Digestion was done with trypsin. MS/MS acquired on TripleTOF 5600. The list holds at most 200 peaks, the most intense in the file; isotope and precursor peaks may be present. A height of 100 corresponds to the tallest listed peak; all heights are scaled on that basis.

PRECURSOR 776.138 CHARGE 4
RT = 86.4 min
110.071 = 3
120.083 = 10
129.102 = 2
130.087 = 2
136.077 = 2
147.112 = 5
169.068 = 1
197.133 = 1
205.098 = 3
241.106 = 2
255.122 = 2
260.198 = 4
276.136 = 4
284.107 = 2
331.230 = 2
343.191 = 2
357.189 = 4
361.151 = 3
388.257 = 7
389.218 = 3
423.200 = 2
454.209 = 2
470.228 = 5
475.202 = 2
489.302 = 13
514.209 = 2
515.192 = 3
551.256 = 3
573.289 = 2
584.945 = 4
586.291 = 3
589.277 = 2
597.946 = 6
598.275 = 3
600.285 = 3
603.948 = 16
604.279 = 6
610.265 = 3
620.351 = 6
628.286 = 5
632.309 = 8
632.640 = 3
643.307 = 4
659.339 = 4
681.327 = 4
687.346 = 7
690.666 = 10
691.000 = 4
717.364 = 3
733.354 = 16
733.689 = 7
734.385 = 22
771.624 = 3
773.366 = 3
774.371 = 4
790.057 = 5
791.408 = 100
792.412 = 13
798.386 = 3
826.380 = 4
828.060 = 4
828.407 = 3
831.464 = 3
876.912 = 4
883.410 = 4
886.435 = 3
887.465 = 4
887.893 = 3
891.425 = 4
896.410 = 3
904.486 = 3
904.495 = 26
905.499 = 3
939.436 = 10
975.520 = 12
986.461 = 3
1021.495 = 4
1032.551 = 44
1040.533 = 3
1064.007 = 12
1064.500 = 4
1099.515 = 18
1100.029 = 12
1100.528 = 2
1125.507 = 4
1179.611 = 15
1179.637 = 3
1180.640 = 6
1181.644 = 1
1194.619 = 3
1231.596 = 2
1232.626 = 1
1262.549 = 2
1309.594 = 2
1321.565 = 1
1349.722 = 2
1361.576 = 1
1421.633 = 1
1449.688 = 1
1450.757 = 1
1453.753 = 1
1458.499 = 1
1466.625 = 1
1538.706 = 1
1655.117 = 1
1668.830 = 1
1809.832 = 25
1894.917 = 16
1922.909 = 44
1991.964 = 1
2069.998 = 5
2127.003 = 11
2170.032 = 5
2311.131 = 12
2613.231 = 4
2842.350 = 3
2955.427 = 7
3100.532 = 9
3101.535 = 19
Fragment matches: 147.112: y1 | 260.198: y2 | 331.230: y3 | 388.257: y4 | 489.302: y5 | 620.351: y6 | 734.385: y7 | 791.408: y8 | 904.495: y9 | 975.520: y10 | 1032.551: y11 | 1179.611: y12 | 1349.722: y14 | 1450.757: y15 | 357.189: b3 | 586.291: b6 | 687.346: b7 | 939.436: b9 | 470.228: b9^2 | 1125.507: b11 | 826.380: b16^2 | 551.256: b16^3 | 876.912: b17^2 | 584.945: b17^3 | 1809.832: b18 | 603.948: b18^3 | 1922.909: b19 | 2069.998: b20 | 690.666: b20^3 | 2127.003: b21 | 1064.007: b21^2 | 1099.515: b22^2 | 733.354: b22^3 | 2311.131: b23 | 790.057: b24^3 | 828.060: b25^3 | 2613.231: b26 | 2842.350: b29 | 2955.427: b30 | 129.102: y1-18 | 130.087: y1-17 | 717.364: y7-17 | 774.371: y8-17 | 887.465: y9-17 | 632.309: b12-18^2 | 896.410: b18-18^2 | 1894.917: a19 | 771.624: parent-18^4 | 3101.535: parent | 205.098: int FG | 276.136: int FGA | 389.218: int LFGA | 110.071: imm(H) | 120.083: imm(F) | 604.279: b18^3 M+1 | 691.000: b20^3 M+1 | 733.689: b22^3 M+1 | 792.412: y8 M+1 | 905.499: y9 M+1 | 1064.500: b21^2 M+1
Call: ARETAGTHDADRGQQGTGLFGALGNMTGAIK
Probability: 99%
Other possibilities: none in contention
Modifications: none; Theoretical neutral mass: 3100.5108 Da; Observed mass: 3100.523 Da; Residues whose order the peaks leave open: A1-E3, T4-G6, H8-D9, A10-D11, R12-G16